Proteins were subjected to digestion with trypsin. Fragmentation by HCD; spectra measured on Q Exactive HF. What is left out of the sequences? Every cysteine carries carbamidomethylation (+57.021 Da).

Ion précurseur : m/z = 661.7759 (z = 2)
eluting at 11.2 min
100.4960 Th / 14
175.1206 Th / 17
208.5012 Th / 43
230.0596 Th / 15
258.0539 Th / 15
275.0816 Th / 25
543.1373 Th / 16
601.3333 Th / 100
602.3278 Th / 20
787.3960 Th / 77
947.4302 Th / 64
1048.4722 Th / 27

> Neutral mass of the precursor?
Using (m/z − 1.00728) × 2, the mass is 1321.537 Da.

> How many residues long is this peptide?
11 residues long.

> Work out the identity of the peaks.
175.1206 = y1, 258.0539 = b2-NH3, 275.0816 = b2, 601.3333 = y5, 787.3960 = y7, 947.4302 = y8, 1048.4722 = y9

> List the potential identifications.
CNTCGEPITDR
Assignment confidence: confident, 99%

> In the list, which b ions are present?
b2.